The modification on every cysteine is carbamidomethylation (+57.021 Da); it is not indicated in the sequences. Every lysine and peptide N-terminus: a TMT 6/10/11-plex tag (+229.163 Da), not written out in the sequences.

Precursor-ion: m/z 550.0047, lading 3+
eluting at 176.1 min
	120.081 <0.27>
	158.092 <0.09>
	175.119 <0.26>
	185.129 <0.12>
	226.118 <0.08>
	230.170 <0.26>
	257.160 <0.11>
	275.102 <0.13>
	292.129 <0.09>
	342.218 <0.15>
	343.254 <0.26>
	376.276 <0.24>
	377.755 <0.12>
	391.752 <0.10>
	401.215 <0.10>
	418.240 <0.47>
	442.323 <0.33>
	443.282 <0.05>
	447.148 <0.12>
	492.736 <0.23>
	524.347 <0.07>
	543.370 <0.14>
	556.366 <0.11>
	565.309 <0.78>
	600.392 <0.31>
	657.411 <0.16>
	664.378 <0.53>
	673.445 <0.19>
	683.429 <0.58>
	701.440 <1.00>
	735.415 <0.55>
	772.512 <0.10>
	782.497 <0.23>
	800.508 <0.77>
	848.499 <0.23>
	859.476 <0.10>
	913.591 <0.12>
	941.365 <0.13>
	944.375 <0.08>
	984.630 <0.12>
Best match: LVTGTVLAVFGSVR [confident]
Elemental formula: C73[13C]4H131N18[15N]O20; Calculated monoisotopic mass: 1646.9922 Da; Explained intensity: 81%; Bond coverage: 11 of 13; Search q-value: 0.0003; Species: Homo sapiens; Residues whose order the peaks leave open: G11-V13
Annotated peaks:
	120.081 <0.27> "F immonium"
	158.092 <0.09> "y1-NH3"
	175.119 <0.26> "y1"
	185.129 <0.12> "int. LA"
	226.118 <0.08> "n/a"
	230.170 <0.26> "whole tag"
	257.160 <0.11> "y2-NH3"
	275.102 <0.13> "n/a"
	292.129 <0.09> "int. FGS"
	342.218 <0.15> "n/a"
	343.254 <0.26> "b1"
	376.276 <0.24> "n/a"
	377.755 <0.12> "n/a"
	391.752 <0.10> "n/a"
	401.215 <0.10> "y4-NH3"
	418.240 <0.47> "y4"
	442.323 <0.33> "b2"
	443.282 <0.05> "n/a"
	447.148 <0.12> "n/a"
	492.736 <0.23> "n/a"
	524.347 <0.07> "n/a"
	543.370 <0.14> "b3"
	556.366 <0.11> "n/a"
	565.309 <0.78> "y5"
	600.392 <0.31> "b4"
	657.411 <0.16> "n/a"
	664.378 <0.53> "y6"
	673.445 <0.19> "a5"
	683.429 <0.58> "b5-H2O"
	701.440 <1.00> "b5"
	735.415 <0.55> "y7"
	772.512 <0.10> "a6"
	782.497 <0.23> "b6-H2O"
	800.508 <0.77> "b6"
	848.499 <0.23> "y8"
	859.476 <0.10> "n/a"
	913.591 <0.12> "b7"
	941.365 <0.13> "n/a"
	944.375 <0.08> "n/a"
	984.630 <0.12> "b8"

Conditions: Sample from Homo sapiens. Recorded for this sample: material: lung tissue; clinical group: never-smoker lung adenocarcinoma without EGFR or ALK alteration; extract: tryptic peptides, high-pH reversed-phase fraction, global proteome; fraction: 19. Protease used: trypsin. Spectra were acquired by HCD fragmentation; the instrument was Q Exactive.